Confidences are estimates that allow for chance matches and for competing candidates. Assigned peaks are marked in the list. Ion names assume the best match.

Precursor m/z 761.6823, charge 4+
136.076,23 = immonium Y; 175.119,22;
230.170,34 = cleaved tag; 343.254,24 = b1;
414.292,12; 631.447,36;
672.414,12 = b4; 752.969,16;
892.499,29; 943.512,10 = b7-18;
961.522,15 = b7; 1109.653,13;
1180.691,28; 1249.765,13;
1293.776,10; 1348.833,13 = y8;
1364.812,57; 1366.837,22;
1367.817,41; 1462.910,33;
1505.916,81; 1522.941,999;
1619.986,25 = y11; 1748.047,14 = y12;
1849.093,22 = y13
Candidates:
1. [+229.1629]-LVTEMGTYATQSALSSSRPTK[+229.1629]K[+229.1629] [good, 90%]
Elemental formula: C124[13C]12H230N31[15N]3O41S | Calculated mass: 3042.6992 Da | Precursor error: +0.3 ppm | Explained intensity: 12% | Source protein: Coatomer subunit beta (COPB1, P53618)

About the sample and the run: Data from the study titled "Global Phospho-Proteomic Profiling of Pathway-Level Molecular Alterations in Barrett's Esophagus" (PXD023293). The analysed material came from Homo sapiens. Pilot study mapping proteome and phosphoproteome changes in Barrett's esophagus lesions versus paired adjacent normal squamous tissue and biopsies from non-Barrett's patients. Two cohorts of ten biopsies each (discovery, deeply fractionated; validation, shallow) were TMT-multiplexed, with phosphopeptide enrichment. Proteolysis was carried out with trypsin. Acquired on Q Exactive HF-X. Peaks come from MaxQuant's processed lists, in which most multiply charged fragments are given as 1+.